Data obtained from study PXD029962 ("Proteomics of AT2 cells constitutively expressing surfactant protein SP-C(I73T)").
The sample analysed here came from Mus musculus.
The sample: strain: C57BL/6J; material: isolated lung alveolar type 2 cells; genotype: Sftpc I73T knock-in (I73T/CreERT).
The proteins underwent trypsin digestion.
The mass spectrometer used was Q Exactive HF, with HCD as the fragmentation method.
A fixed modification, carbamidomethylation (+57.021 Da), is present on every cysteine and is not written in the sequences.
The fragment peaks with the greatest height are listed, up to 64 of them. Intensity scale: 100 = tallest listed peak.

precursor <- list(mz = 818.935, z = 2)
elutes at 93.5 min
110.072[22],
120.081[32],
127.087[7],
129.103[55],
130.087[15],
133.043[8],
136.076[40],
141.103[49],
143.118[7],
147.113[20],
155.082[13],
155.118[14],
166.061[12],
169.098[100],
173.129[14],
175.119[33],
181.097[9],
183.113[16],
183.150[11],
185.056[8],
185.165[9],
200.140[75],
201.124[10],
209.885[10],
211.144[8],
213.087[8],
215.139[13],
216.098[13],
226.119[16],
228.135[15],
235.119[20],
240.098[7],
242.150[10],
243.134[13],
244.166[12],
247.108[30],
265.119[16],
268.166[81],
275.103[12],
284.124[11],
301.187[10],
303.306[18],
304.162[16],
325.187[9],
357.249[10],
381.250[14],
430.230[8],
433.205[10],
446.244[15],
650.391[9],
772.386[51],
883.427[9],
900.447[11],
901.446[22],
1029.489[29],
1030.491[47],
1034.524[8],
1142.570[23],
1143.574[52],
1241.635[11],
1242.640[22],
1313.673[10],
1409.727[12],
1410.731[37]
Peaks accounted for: y1 +R (175.119); y2 +E (304.162); y3 +E (433.205); y6 +PLE (772.386); y7 +Q (900.447); y8 +E (1029.489); y9 +I (1142.570); y10 +V (1241.635); y12 +PA (1409.727); b2 +NI (228.135); b3 +P (325.187); a2 (200.140); PAV internal (268.166); IPAV internal (381.250)
Ranking: {"NIPAVIEQPLEEER": "70%", "NIPAVLEQPLEEER": "30%"}
Precursor neutral mass: 1635.855 Da